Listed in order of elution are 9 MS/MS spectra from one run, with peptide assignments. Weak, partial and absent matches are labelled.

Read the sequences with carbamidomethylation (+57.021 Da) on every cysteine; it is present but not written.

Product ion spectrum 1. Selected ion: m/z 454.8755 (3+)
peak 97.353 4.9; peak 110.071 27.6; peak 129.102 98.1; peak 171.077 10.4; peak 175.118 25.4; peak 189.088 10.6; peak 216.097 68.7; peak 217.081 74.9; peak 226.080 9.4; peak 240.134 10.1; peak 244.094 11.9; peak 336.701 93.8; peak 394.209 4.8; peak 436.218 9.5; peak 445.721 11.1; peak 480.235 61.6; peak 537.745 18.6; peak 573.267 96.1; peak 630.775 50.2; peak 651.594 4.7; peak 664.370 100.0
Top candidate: TDADGDDARAAQR via the M+1 peak (prob. 0.99)
Matched peaks:
175.118	y(1)
189.088	a(2)
217.081	b(2)
244.094	int(ADG)
336.701	y(6)^2+
394.209	y(7)^2+
480.235	y(9)^2+
537.745	y(10)^2+
573.267	y(11)^2+
630.775	y(12)^2+

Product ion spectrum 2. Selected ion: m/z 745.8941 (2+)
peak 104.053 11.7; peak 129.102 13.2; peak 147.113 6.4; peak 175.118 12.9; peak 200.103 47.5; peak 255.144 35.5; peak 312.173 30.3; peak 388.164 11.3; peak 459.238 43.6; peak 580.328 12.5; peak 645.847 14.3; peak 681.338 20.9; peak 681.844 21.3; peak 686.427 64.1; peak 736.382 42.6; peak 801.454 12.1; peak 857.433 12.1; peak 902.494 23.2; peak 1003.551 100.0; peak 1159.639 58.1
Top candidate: AGAMGVTTDGRPTKK via the M+1 peak (prob. 0.99)
Matched peaks:
104.053	imm M
129.102	y(1)-18
147.113	y(1)
200.103	b(3)
388.164	b(5)
580.328	y(11)^2+
645.847	y(12)^2+
686.427	y(6)
736.382	parent-18^2+
801.454	y(7)
902.494	y(8)
1003.551	y(9)
1159.639	y(11)

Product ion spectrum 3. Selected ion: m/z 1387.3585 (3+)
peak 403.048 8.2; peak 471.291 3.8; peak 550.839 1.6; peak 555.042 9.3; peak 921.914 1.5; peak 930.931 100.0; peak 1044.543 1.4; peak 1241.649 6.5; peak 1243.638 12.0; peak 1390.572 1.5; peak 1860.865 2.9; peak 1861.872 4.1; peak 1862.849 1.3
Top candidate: QEMLGALLHASRGGLDPIYCDTSPCTLRLVQDLAETR via the M+3 peak (prob. 0.55)
Matched peaks: nothing assigned

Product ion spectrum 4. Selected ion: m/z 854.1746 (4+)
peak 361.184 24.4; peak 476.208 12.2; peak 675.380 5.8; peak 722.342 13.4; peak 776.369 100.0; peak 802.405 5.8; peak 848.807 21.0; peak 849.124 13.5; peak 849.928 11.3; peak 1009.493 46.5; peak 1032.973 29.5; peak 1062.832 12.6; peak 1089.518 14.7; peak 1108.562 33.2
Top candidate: KVLESAVANAEHNEGADVDDLKVSTVFVN(+0.98)EGR (prob. 0.90)
Matched peaks:
361.184	y(3)
476.208	y(4)
675.380	y(12)^2+
722.342	y(6)
802.405	b(23)^3+
849.928	parent-17^4+
1009.493	y(9)
1032.973	b(20)^2+
1062.832	y(30)^3+
1089.518	b(21)^2+
1108.562	y(10)

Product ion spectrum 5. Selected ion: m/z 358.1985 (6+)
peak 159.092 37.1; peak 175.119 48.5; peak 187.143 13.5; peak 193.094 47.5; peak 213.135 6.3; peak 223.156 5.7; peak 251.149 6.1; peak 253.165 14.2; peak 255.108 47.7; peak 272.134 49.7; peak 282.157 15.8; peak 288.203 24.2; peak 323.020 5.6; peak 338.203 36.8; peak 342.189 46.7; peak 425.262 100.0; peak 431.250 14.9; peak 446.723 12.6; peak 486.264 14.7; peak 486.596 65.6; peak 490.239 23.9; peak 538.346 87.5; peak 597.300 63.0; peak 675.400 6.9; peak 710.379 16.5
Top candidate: SDRLTLLRPDDWHIHLR via the M+1 peak (prob. 0.90)
Matched peaks:
159.092	imm W
175.119	y(1)
213.135	y(3)^2+
223.156	int(HI-28)
251.149	int(HI)
272.134	int(DR)
288.203	y(2)
338.203	y(5)^2+
425.262	y(3)
431.250	y(6)^2+
486.264	int(DRLT)
486.596	y(11)^3+
538.346	y(4)
675.400	y(5)

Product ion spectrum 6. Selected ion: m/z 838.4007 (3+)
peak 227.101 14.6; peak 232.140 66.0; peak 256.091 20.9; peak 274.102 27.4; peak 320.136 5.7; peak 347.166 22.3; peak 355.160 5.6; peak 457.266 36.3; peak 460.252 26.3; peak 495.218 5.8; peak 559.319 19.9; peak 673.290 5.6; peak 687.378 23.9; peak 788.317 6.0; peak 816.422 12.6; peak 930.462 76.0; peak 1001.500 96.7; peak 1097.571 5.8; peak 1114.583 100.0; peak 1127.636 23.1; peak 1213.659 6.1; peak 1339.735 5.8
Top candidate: N(+0.98)GTVNWDPADQTVLANEQVIDGR (prob. 0.98)
Matched peaks:
232.140	y(2)
256.091	b(3)-18
274.102	b(3)
347.166	y(3)
355.160	b(4)-18
460.252	y(4)
559.319	y(5)
673.290	b(6)
687.378	y(6)
788.317	b(7)
816.422	y(7)
930.462	y(8)
1001.500	y(9)
1097.571	y(10)-17
1114.583	y(10)
1213.659	y(11)

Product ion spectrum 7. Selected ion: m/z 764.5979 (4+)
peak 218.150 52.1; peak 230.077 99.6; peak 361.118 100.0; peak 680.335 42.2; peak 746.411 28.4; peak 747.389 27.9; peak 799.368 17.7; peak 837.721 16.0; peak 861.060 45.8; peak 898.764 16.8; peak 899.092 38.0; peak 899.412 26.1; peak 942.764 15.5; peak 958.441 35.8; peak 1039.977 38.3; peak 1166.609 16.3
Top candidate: NDMLADMGKYGFDACAQTSAKDFLADAK via the M+1 peak (prob. 0.90)
Matched peaks:
218.150	y(2)
230.077	b(2)
361.118	b(3)
861.060	y(24)^3+
898.764	y(25)^3+
899.092	y(25)^3+ M+1
958.441	y(18)^2+
1039.977	y(19)^2+
1166.609	y(11)

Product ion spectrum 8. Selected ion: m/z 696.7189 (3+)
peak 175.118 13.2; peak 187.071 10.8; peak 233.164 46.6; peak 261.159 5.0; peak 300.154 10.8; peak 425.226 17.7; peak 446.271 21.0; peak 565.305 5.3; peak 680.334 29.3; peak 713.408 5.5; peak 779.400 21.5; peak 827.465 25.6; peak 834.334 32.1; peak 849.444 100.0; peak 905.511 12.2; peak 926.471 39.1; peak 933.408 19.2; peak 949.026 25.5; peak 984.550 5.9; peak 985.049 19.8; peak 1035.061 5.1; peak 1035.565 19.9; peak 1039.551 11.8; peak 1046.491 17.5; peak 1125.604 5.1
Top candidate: GELAEVLGDKLLPTDTLFR via the M+1 peak (prob. 0.90)
Matched peaks:
175.118	y(1)
187.071	b(2)
300.154	b(3)
425.226	y(7)^2+
849.444	y(7)
1125.604	b(11)

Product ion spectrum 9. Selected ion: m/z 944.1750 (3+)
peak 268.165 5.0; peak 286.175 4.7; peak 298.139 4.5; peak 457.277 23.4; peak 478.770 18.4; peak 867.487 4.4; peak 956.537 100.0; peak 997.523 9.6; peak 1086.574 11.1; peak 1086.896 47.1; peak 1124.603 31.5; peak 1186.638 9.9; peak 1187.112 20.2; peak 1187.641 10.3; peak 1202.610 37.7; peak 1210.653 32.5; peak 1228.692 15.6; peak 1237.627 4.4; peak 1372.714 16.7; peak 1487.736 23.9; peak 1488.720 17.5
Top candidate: GKGITPEALLTFIDGLDMPAEAKAELK via the M+2 peak (prob. 0.90)
Matched peaks:
286.175	y(5)-17^2+
298.139	int(PEA)
457.277	b(5)
478.770	y(9)^2+
867.487	b(9)
956.537	y(9)
1186.638	y(22)^2+
1202.610	y(11)
1228.692	b(12)
1372.714	y(13)
1487.736	y(14)

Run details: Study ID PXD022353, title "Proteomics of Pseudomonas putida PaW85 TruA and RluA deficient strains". The sample originates from Pseudomonas putida KT2440. Sample conditions: strain: PaW85 (KT2440 isogenic); material: whole cells; genotype: truA deletion; medium: M9 glucose + casamino acids; time: mid-log phase. The protein sample was treated with trypsin for digestion. MS used: LTQ Orbitrap XL.